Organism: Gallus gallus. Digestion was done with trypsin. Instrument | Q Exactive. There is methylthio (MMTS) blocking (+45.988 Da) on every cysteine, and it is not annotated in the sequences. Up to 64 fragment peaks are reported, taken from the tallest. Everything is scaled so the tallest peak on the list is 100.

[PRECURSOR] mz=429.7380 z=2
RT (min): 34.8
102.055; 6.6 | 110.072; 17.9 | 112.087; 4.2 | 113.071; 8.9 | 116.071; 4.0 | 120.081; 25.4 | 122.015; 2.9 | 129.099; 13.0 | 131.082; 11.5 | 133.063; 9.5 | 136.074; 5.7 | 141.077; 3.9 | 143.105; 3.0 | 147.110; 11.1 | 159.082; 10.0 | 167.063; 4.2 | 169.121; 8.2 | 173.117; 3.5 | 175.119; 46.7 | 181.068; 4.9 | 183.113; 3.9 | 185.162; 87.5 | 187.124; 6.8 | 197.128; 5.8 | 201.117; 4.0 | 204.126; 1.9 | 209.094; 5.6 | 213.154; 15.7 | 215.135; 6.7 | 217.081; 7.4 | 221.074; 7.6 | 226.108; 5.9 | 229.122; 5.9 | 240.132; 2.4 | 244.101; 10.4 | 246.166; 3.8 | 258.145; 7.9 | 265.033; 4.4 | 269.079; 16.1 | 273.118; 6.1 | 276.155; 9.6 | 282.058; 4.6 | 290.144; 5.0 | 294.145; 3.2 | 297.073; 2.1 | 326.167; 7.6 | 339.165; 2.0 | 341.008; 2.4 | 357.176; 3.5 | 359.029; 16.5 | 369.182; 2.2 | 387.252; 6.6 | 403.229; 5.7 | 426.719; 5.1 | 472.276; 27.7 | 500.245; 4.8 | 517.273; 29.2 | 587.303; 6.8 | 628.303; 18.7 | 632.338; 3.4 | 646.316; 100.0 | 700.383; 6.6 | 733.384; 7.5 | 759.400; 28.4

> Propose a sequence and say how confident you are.
VIENLDR (high)

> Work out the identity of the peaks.
m/z 175.119: y1
m/z 290.144: y2
m/z 403.229: y3
m/z 517.273: y4
m/z 646.316: y5
m/z 759.400: y6
m/z 273.118: y2-NH3
m/z 500.245: y4-NH3
m/z 628.303: y5-H2O
m/z 339.165: internal-IEN-H2O
m/z 357.176: internal-IEN
m/z 102.055: Imm-E
m/z 112.087: Imm-R-NH3